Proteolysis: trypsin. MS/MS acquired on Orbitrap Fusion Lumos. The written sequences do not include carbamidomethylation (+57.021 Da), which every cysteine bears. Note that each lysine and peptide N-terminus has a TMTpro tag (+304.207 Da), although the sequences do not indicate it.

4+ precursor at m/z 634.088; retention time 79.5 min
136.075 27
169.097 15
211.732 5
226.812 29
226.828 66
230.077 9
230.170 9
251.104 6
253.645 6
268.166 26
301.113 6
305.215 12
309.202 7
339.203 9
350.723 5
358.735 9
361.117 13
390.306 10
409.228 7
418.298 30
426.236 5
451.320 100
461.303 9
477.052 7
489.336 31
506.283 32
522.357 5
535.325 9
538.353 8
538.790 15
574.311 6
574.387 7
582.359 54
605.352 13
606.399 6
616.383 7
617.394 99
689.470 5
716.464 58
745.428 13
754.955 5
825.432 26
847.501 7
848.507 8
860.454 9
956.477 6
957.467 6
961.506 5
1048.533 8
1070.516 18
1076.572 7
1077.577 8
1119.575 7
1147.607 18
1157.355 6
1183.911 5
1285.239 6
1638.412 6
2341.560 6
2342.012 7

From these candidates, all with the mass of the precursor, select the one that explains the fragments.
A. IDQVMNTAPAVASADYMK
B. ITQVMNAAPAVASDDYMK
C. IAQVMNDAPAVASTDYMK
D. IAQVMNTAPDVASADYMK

Option C. Totals of matched b and y ions: 5 for A, 5 for B, 14 for C and 9 for D.

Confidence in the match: secure, 99%
Explained peaks: 136.075 immonium Y | 169.097 int(AP) | 230.077 int(ND) | 268.166 int(PAV) | 301.113 int(NDA) | 305.215 cleaved tag | 339.203 int(APAV) | 361.117 int(MND) | 390.306 a1 | 418.298 b1 | 426.236 int(PAVAS) | 451.320 y1 | 489.336 b2 | 582.359 y2 | 617.394 b3 | 716.464 b4 | 745.428 y3 | 847.501 b5 | 860.454 y4 | 961.506 y5 | 1048.533 y6 | 1076.572 b7 | 1077.577 b7 iso1 | 1119.575 y7 | 1147.607 b8